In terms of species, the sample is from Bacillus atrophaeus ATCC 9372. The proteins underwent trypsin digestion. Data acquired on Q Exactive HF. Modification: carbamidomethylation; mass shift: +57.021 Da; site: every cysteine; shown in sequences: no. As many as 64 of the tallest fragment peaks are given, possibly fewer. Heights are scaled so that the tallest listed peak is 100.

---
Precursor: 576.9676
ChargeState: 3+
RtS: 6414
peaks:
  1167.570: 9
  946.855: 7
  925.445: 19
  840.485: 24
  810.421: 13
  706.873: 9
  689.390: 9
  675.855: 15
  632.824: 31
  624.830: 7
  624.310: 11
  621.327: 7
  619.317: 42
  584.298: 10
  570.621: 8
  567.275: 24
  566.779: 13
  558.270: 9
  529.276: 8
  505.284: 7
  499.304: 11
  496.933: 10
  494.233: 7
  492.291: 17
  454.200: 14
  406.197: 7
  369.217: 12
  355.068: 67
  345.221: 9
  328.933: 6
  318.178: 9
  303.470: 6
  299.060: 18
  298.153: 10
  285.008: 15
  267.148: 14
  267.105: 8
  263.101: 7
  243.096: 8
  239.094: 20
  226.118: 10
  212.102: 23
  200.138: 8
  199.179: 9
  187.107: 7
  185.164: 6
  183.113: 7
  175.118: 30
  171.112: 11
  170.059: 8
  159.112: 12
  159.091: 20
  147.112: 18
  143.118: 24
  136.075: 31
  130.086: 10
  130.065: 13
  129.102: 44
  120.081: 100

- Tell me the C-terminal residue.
  Arginine (R)

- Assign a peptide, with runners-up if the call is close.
  GLFFPNKDNGFFAVR [99%]

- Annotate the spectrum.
  175.118: y1 +R; 345.221: y3 +AV; 492.291: y4 +F; 810.421: y7 +NGF; 925.445: y8 +D; 1167.570: y10 +NK; 584.298: y10++; 632.824: y11++ +P; 171.112: b2 +GL; 318.178: b3 +F; 624.310: y11-NH3++; 143.118: a2; 120.081: imm. F

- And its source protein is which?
  ATP-binding teichoic acid transporter component (BATR1942_15740, A0ABM5M1Y7), residues 26 to 40.